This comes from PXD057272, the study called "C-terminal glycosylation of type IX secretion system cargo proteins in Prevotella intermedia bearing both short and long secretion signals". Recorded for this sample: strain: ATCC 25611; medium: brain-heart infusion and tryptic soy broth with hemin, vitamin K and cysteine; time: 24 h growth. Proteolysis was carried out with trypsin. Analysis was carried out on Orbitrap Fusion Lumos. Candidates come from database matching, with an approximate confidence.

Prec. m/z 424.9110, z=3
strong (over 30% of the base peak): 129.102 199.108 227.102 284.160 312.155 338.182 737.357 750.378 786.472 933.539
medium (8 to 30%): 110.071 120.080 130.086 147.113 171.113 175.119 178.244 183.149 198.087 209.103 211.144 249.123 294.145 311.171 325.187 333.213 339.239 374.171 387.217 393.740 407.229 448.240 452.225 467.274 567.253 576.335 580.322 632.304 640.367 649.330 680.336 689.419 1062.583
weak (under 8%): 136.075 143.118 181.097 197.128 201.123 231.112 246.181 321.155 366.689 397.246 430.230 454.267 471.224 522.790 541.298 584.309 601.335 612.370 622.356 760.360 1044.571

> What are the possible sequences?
{"IPEFPLKDSVK": "99%"}

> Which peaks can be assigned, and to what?
y1 +K = 147.11, y2 +V = 246.18, y3 +S = 333.21, y4 +D = 448.24, y5 +K = 576.34, y6 +L = 689.42, y7 +P = 786.47, y7++ = 393.74, y8 +F = 933.54, y8++ = 467.27, y9 +E = 1062.58, y10++ +P = 580.32, y10+++ = 387.22, b2 +IP = 211.14, b5 +EFP = 584.31, y1-H2O = 129.10, y1-NH3 = 130.09, y4-H2O = 430.23, y9-H2O = 1044.57, y9-H2O++ = 522.79, a2 = 183.15, internal PLK = 339.24, internal PEF = 374.17, internal PLKD = 454.27, internal PEFP = 471.22, internal PLKDS = 541.30, internal PLKDSV = 640.37, imm(F) = 120.08